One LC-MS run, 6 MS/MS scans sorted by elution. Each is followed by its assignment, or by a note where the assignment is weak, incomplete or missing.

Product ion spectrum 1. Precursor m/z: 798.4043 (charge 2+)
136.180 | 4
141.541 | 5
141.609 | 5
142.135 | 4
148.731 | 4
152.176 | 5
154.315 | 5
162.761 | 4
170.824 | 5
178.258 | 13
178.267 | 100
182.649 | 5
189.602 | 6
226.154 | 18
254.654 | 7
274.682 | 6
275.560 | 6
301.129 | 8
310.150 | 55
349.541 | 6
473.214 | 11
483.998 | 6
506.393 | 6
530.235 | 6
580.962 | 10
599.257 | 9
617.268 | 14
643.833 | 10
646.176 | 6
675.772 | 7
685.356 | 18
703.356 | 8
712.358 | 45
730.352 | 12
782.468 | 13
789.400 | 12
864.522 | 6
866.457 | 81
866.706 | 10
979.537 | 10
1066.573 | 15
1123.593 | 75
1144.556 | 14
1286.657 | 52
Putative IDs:
1. TAHYGSLPQK(+57.02)SHGR [20%]
2. TAHYGSLPQKSH(+57.02)GR [20%]
What each peak is, taking the likeliest candidate: 866.46 is y7 | 979.54 is y8 | 1066.57 is y9 | 1123.59 is y10 | 1286.66 is y11 | 643.83 is y11(2+) | 712.36 is y12(2+) | 310.15 is b3 | 473.21 is b4 | 530.24 is b5 | 617.27 is b6 | 730.35 is b7 | 703.36 is y12-H2O(2+) | 599.26 is b6-H2O | 789.40 is prec-H2O(2+) | 301.13 is HY internal

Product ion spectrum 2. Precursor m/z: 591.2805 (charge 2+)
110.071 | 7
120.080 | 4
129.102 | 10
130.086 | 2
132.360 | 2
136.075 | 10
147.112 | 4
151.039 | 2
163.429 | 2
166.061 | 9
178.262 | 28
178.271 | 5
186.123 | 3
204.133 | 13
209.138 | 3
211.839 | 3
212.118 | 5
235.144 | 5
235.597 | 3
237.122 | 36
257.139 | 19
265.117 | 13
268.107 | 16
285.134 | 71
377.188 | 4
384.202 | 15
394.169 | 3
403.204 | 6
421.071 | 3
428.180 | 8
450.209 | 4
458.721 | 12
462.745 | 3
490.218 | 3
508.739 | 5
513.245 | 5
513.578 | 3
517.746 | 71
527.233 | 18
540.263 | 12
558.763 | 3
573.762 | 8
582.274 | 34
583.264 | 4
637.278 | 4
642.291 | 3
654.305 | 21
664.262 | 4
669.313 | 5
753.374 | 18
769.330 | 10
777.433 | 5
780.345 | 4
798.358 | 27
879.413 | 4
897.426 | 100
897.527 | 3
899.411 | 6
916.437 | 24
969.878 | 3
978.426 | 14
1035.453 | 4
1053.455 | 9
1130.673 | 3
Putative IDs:
1. FHVEEEGKGK, carrying a sodium ion in place of a proton (+21.982 Da) at an undetermined site [90%]
What each peak is: 147.11 is y1 | 204.13 is y2 | 669.31 is y6 | 798.36 is y7 | 897.43 is y8 | 517.75 is y9(2+) | 285.13 is b2 | 384.20 is b3 | 513.25 is b4 | 664.26 is b5 | 978.43 is b8 | 1035.45 is b9 | 129.10 is y1-H2O | 130.09 is y1-NH3 | 186.12 is y2-H2O | 780.35 is y7-H2O | 879.41 is y8-H2O | 508.74 is y9-H2O(2+) | 257.14 is a2 | 582.27 is prec-H2O(2+) | 110.07 is imm(H) | 120.08 is imm(F)

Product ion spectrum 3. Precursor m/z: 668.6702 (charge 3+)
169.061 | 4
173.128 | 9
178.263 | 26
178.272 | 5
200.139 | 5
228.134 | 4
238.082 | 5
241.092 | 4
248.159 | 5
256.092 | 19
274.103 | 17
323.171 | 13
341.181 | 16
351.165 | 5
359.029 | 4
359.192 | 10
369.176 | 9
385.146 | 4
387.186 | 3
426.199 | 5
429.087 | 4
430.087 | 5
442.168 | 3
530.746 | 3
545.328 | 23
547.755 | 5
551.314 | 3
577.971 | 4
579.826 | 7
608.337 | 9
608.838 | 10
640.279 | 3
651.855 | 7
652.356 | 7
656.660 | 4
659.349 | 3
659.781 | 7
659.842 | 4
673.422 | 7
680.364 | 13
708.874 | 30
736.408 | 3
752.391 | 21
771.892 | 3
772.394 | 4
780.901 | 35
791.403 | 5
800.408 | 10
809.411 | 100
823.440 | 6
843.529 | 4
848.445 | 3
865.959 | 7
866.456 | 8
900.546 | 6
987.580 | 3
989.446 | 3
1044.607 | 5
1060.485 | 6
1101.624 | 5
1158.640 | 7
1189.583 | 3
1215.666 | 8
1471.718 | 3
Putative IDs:
1. EGSIGGSGGSGGGGSGGLKPSITK [75%]
What each peak is: 248.16 is y2 | 545.33 is y5 | 673.42 is y6 | 843.53 is y8 | 900.55 is y9 | 987.58 is y10 | 1044.61 is y11 | 1101.62 is y12 | 551.31 is y12(2+) | 1158.64 is y13 | 579.83 is y13(2+) | 1215.67 is y14 | 608.34 is y14(2+) | 651.86 is y15(2+) | 680.36 is y16(2+) | 708.87 is y17(2+) | 752.39 is y18(2+) | 780.90 is y19(2+) | 809.41 is y20(2+) | 865.96 is y21(2+) | 274.10 is b3 | 387.19 is b4 | 771.89 is y19-H2O(2+) | 772.39 is y19-NH3(2+) | 800.41 is y20-H2O(2+) | 169.06 is b2-H2O | 256.09 is b3-H2O | 369.18 is b4-H2O | 426.20 is b5-H2O | 359.19 is a4 | 228.13 is IGG internal | 608.84 is y14(2+) iso1 | 652.36 is y15(2+) iso1 | 866.46 is y21(2+) iso1

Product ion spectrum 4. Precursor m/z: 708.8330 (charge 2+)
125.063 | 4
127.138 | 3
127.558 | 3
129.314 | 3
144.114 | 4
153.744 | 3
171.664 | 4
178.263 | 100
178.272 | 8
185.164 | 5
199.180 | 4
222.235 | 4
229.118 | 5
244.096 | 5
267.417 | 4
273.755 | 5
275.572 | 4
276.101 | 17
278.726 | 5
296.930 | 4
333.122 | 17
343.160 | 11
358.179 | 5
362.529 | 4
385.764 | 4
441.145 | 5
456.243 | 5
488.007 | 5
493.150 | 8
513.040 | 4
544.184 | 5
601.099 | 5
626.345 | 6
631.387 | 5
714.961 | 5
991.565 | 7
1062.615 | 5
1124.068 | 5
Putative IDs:
1. DLGGIVLANAC(+57.02)GPC(+57.02) [90%]
What each peak is: 276.10 is y2 | 333.12 is y3 | 493.15 is y4 | 229.12 is b2 | 343.16 is b4 | 456.24 is b5

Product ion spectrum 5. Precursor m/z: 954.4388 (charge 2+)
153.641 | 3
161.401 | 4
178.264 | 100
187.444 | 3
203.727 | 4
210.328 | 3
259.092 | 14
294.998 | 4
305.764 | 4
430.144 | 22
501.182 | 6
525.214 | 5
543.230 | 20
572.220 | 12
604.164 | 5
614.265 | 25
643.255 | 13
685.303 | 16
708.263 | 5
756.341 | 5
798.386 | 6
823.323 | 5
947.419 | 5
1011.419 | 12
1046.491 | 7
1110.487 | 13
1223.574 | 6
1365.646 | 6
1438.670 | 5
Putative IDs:
1. (+27.99)-GWDQGLLGM(+15.99)C(+57.02)EGEKRK [35%]
What each peak is: 1110.49 is y9 | 1223.57 is y10 | 572.22 is b5 | 685.30 is b6 | 798.39 is b7

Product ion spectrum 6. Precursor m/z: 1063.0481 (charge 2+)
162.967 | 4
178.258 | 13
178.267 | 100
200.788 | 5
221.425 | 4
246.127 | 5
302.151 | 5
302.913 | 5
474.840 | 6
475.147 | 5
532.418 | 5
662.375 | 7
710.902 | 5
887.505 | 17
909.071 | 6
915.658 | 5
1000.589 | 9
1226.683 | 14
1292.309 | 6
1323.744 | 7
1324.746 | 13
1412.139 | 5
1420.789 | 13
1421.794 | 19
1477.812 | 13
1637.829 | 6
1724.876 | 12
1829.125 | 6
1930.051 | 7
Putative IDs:
1. MGLVSC(+57.02)GPPPELPLAQVFGR [90%]
What each peak is: 887.51 is y8 | 1000.59 is y9 | 1226.68 is y11 | 1323.74 is y12 | 662.38 is y12(2+) | 1420.79 is y13 | 710.90 is y13(2+) | 1477.81 is y14 | 1637.83 is y15 | 1724.88 is y16 | 302.15 is b3 | 1421.79 is y13 iso1

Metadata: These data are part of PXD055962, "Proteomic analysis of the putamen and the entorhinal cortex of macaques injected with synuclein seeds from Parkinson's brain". Baboons were injected in the striatum with small or large alpha-synuclein proteopathic seeds purified from Parkinson's disease brains to study prion-like spreading in primates. Proteomics of the putamen (local) and entorhinal cortex (distant) was performed to assess temporal and spatial responses to seed injection. Recorded for this sample: organism: Papio (baboon). Proteins were subjected to digestion with trypsin. Spectra from Orbitrap Fusion Lumos, fragmentation method HCD.